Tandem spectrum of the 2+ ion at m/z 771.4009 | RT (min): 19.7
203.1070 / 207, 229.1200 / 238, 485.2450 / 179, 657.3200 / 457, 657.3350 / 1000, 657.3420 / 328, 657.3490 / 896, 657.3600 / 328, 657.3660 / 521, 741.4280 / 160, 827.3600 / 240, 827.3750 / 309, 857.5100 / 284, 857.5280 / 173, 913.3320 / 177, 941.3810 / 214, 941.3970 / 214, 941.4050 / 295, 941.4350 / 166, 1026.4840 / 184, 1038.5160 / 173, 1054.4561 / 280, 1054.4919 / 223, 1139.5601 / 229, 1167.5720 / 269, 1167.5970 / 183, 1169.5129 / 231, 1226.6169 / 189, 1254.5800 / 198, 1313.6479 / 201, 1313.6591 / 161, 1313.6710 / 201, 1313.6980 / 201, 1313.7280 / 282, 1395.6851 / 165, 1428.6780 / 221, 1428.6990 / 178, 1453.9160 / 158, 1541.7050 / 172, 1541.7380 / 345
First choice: IDPEDDVRDNILK [90%]
Formula: C65H108N18O25; Calculated mass: 1540.7733 Da; Error: +9.0 ppm; Explained intensity: 23%; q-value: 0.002; Residues the ladder does not order: P3-D6, V7-N10
Peaks accounted for: 229.1200: b2; 485.2450: int. VRDN; 657.3350: y11(2+); 741.4280: y6-NH3; 857.5280: y7; 1169.5129: b10; 1313.6710: y11; 1395.6851: b12; 1428.6990: y12

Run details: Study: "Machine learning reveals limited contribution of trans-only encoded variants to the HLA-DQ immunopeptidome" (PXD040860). The sample was sourced from Homo sapiens. Experimental condition: run type: fraction series; strain: IHW09063; material: HLA-homozygous B lymphoblastoid cells; medium: RPMI with 15% fetal bovine serum and sodium pyruvate; extract: HLA-DQ-bound peptides (SPVL3 antibody affinity eluate); fraction: RP-HPLC fraction 19. Sample preparation did not include digestion with a protease. Mass spectrometer: TripleTOF 5600.